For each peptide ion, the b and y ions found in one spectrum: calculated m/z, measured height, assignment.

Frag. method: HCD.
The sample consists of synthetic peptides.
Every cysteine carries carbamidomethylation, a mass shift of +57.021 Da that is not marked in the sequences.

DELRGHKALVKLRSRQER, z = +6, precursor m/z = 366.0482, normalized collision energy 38
175.119  999 = y1;
245.077  71 = b2;
294.664  35 = y4^2;
304.162  141 = y2;
315.518  188 = y7^3;
338.180  188 = y5^2;
358.216  776 = y8^3;
391.239  952 = y9^3;
416.231  71 = y6^2;
428.933  752 = y10^3;
432.220  188 = y3;
452.613  976 = y11^3;
472.773  106 = y7^2;
495.311  118 = y12^3;
536.820  294 = y8^2;
586.355  223 = y9^2;
587.352  71 = b15^3;
642.897  59 = y10^2;
675.353  35 = y5;
678.415  82 = y11^2

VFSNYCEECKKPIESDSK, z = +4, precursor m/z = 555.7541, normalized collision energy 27
147.113  22 = y1;
234.145  326 = y2;
247.144  202 = b2;
334.176  11 = b3;
388.195  34 = y7^2;
436.204  22 = y4;
452.243  11 = y8^2;
537.245  22 = y13^3;
565.246  22 = y5;
591.599  67 = y14^3;
596.306  22 = y10^2;
624.615  11 = b15^3;
629.613  101 = y15^3;
658.624  999 = y16^3;
660.827  34 = y11^2;
662.957  11 = b16^3;
707.647  427 = y17^3;
725.348  67 = y12^2;
771.313  11 = b6;
775.383  112 = y7;
805.363  180 = y13^2;
886.895  191 = y14^2;
943.917  67 = y15^2;
987.433  45 = y16^2;
993.932  11 = b16^2

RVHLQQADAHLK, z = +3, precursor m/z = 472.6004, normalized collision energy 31
147.113  240 = y1;
197.121  130 = b3^2;
253.664  100 = b4^2;
256.177  60 = b2;
260.197  240 = y2;
317.693  420 = b5^2;
381.722  230 = b6^2;
393.236  999 = b3;
397.256  120 = y3;
417.241  70 = b7^2;
468.293  240 = y4;
474.754  350 = b8^2;
506.320  539 = b4;
510.273  190 = b9^2;
578.802  130 = b10^2;
583.320  200 = y5;
634.378  270 = b5;
654.357  370 = y6;
782.416  250 = y7;
910.474  30 = y8;
948.501  180 = b8;
1019.538  220 = b9

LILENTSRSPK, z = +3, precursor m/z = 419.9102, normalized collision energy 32
147.113  50 = y1;
227.175  270 = b2;
244.166  130 = y2;
331.198  60 = y3;
338.193  50 = y6^2;
395.214  270 = y7^2;
459.736  390 = y8^2;
487.299  40 = y4;
516.278  999 = y9^2;
572.820  180 = y10^2;
574.331  220 = y5;
675.378  230 = y6;
789.421  729 = y7;
918.464  330 = y8;
1031.548  40 = y9

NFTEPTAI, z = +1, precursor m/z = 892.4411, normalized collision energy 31
132.102  20 = y1;
203.139  70 = y2;
262.119  380 = b2;
304.187  90 = y3;
363.166  160 = b3;
401.239  999 = y4;
492.209  50 = b4;
530.282  30 = y5;
761.346  20 = b7

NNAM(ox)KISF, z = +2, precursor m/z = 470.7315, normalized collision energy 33
166.086  999 = y1;
229.093  320 = b2;
253.118  629 = y2;
300.130  170 = b3;
447.166  80 = b4;
494.297  180 = y4;
575.261  80 = b5;
641.333  130 = y5;
688.345  70 = b6;
712.370  130 = y6

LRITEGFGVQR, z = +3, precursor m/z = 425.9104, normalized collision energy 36
175.119  240 = y1;
201.627  10 = y3^2;
270.192  140 = b2;
303.178  350 = y2;
383.277  40 = b3;
402.246  150 = y3;
459.267  999 = y4;
484.324  90 = b4;
606.336  90 = y5;
613.367  150 = b5;
663.357  100 = y6;
670.388  410 = b6;
874.478  30 = b8

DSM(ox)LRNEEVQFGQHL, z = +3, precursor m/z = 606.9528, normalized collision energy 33
132.102  160 = y1;
203.066  120 = b2;
269.161  999 = y2;
301.158  70 = y5^2;
350.102  130 = b3;
365.188  20 = y6^2;
367.169  20 = b6^2;
397.219  60 = y3;
431.690  130 = b7^2;
454.241  509 = y4;
496.211  150 = b8^2;
545.745  20 = b9^2;
601.309  689 = y5;
619.287  70 = b5;
678.836  50 = y11^2;
729.368  160 = y6;
733.330  80 = b6;
735.378  60 = y12^2;
808.896  40 = y13^2;
828.436  100 = y7;
844.378  20 = b14^2;
862.372  170 = b7;
991.415  470 = b8;
1090.483  110 = b9;
1218.542  30 = b10

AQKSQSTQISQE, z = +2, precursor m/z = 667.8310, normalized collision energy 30
148.060  339 = y1;
200.103  542 = b2;
276.119  762 = y2;
328.198  102 = b3;
363.151  999 = y3;
415.230  186 = b4;
430.217  440 = b8^2;
476.235  254 = y4;
486.759  135 = b9^2;
530.275  254 = b10^2;
543.289  390 = b5;
594.304  85 = b11^2;
604.294  135 = y5;
630.321  254 = b6;
731.368  237 = b7;
792.373  68 = y7;
859.427  728 = b8;
972.511  745 = b9;
1059.543  322 = b10;
1135.559  322 = y10;
1187.601  85 = b11

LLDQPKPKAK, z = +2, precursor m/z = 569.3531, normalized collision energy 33
147.113  310 = y1;
218.150  160 = y2;
227.175  480 = b2;
342.202  210 = b3;
443.298  639 = y4;
456.269  280 = y8^2;
512.811  240 = y9^2;
571.393  140 = y5;
668.445  999 = y6;
911.531  779 = y8

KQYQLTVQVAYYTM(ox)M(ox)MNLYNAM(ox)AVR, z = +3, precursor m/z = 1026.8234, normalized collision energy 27
175.119  666 = y1;
345.224  333 = y3;
563.297  333 = y5;
677.340  999 = y6;
840.403  999 = y7;
861.483  666 = b7;
953.487  333 = y8;
989.541  666 = b8;
1067.530  666 = y9;
1088.610  666 = b9;
1159.647  666 = b10;
1198.571  333 = y10;
1322.710  666 = b11;
1485.774  333 = b12

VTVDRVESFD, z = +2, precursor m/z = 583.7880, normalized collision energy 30
134.045  190 = y1;
201.123  539 = b2;
281.113  340 = y2;
368.145  70 = y3;
400.219  50 = b7^2;
415.219  20 = b4;
443.735  50 = b8^2;
534.254  30 = y9^2;
571.320  100 = b5;
670.388  90 = b6;
752.357  120 = y6;
799.431  440 = b7;
867.384  360 = y7;
886.463  619 = b8;
966.453  999 = y8;
1033.531  120 = b9;
1067.500  450 = y9

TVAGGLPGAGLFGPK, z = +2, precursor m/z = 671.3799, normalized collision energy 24
201.123  190 = b2;
272.160  70 = b3;
301.187  20 = y3;
329.182  20 = b4;
386.203  50 = b5;
422.240  100 = y9^2;
448.255  10 = y4;
499.287  130 = b6;
571.322  90 = y13^2;
618.361  20 = y6;
746.420  30 = y8;
843.472  999 = y9;
956.556  30 = y10;
1013.578  40 = y11;
1070.599  100 = y12;
1141.636  200 = y13